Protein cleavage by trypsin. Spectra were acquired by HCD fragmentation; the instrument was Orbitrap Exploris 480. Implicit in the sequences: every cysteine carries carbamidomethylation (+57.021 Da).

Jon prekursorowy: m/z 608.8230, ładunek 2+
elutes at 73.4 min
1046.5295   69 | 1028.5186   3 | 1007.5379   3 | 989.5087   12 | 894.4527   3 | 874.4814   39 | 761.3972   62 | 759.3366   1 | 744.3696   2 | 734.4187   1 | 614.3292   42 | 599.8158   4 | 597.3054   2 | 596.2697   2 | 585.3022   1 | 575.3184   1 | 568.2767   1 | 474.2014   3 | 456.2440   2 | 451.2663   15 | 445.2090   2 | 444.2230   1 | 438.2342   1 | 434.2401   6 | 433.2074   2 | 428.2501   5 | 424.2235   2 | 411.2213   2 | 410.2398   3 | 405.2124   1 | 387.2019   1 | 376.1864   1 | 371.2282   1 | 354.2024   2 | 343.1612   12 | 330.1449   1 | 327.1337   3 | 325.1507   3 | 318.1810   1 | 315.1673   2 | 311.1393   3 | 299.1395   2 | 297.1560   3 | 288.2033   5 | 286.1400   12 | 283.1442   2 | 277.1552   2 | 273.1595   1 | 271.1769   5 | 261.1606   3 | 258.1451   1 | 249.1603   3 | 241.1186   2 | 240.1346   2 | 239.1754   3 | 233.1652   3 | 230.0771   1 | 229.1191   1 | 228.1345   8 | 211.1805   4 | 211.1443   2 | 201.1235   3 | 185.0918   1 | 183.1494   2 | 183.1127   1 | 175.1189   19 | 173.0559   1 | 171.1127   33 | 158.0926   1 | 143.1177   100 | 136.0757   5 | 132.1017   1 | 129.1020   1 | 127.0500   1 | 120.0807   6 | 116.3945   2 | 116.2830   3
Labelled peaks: {"120.0807": "immonium F", "136.0757": "immonium Y", "143.1177": "a2", "158.0926": "y1-NH3", "171.1127": "b2", "173.0559": "internal GD", "175.1189": "y1", "201.1235": "internal DL-CO", "228.1345": "b3", "229.1191": "internal DL", "233.1652": "internal LF-CO", "249.1603": "internal YI-CO", "261.1606": "internal LF", "271.1769": "y2-NH3", "277.1552": "internal YI", "283.1442": "internal FY-CO", "286.1400": "internal LGD", "288.2033": "y2", "299.1395": "internal YY-CO", "311.1393": "internal FY", "315.1673": "a4", "325.1507": "b4-H2O", "327.1337": "internal YY", "343.1612": "b4", "376.1864": "internal DLF", "424.2235": "internal LFY", "428.2501": "a5", "433.2074": "internal GDLF", "434.2401": "y3-NH3", "438.2342": "b5-H2O", "451.2663": "y3", "456.2440": "b5", "474.2014": "internal FYY", "585.3022": "b6-H2O", "597.3054": "y4-NH3", "599.8158": "precursor-H2O++", "614.3292": "y4", "744.3696": "y5-NH3", "761.3972": "y5", "874.4814": "y6", "989.5087": "y7", "1028.5186": "y8-H2O", "1046.5295": "y8"}
Sequences that fit:
1. GLGDLFYYIR - very high
Molecular formula: C59H85N13O15
Theoretical neutral mass: 1215.6288 Da
Matched intensity: 90%
Cleavages seen: 8 of 9
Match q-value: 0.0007
Measured neutral mass: 1215.631 Da
Residues whose order the peaks leave open: G1-L2